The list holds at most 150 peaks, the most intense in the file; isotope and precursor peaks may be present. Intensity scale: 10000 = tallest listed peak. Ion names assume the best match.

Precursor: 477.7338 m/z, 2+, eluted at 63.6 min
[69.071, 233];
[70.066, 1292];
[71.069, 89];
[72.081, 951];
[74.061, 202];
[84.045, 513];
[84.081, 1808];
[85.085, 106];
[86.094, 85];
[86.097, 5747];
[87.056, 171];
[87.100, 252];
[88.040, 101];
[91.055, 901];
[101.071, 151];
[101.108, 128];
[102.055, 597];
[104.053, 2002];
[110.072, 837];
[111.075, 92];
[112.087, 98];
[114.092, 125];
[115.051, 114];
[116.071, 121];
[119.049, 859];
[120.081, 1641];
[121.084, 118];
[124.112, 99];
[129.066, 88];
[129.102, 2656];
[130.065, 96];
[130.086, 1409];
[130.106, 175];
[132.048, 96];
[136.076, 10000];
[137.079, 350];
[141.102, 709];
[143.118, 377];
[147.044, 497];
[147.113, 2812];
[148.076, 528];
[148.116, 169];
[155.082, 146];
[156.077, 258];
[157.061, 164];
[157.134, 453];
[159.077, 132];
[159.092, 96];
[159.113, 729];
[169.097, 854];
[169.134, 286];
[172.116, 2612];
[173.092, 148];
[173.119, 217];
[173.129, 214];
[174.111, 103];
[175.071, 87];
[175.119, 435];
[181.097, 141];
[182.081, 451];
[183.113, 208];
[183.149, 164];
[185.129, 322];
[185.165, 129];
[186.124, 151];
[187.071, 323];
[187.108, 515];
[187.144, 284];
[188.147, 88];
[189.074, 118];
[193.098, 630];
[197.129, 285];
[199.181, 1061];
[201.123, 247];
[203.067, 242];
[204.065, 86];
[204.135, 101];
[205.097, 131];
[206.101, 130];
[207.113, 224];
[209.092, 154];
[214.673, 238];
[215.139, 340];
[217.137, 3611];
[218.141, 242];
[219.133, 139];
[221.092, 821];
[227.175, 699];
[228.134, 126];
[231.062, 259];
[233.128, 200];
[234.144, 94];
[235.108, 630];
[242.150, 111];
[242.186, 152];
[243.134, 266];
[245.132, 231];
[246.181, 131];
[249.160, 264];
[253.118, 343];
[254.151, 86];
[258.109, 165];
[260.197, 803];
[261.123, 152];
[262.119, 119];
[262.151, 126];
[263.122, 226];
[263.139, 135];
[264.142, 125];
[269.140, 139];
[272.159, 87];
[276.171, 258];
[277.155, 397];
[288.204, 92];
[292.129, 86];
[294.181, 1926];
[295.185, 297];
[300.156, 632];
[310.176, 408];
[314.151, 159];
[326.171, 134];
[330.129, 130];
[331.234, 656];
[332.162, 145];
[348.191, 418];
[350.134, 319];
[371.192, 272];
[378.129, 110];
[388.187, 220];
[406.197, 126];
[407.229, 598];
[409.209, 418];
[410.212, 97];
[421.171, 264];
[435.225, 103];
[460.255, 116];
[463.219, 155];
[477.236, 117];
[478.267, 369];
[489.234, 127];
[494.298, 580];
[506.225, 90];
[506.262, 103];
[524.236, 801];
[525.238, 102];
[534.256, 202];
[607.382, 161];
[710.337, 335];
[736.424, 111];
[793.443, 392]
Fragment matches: 147.113 y1 +K | 294.181 y2 +F | 409.209 y3 +D | 524.236 y4 +N(deam) | 710.337 y6 +SV | 245.132 b2 +MI | 332.162 b3 +S | 129.102 y1-H2O | 130.086 y1-NH3 | 276.171 y2-H2O | 277.155 y2-NH3 | 506.225 y4-H2O | 314.151 b3-H2O | 217.137 a2 | 330.129 int VN(deam)D | 378.129 int N(deam)DF | 72.081 V immonium | 84.081 K-NH3 immonium | 86.097 L/I immonium | 88.040 D immonium | 101.108 K immonium | 104.053 M immonium | 120.081 F immonium | 85.085 K-NH3 immonium 13C | 87.100 L/I immonium 13C | 121.084 F immonium 13C | 130.106 y1-H2O 13C | 148.116 y1 13C | 218.141 a2 13C | 295.185 y2 13C | 410.212 y3 13C | 525.238 y4 13C
Proposed peptide: MISVN(deam)DFK (very high, 99%)
Mods: deamidation on N5; Calculated mass: 953.4528 Da; Error: +0.2 ppm; Share of listed intensity explained: 39%; Backbone bonds with an ion: 6 of 7; Protein: Elongation factor P (efp, P64038); Location: 1-8; Protein's organism: Staphylococcus aureus; Residues the ladder does not order: M1-I2

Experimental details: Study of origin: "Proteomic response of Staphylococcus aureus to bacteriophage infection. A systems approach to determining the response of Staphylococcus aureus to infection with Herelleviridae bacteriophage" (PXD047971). Sample source (organism): Staphylococcus aureus. Sample details: strain: SA191REV (sequence type 239); material: cells; medium: LB. The sample was digested using trypsin. Spectra were acquired on Q Exactive HF.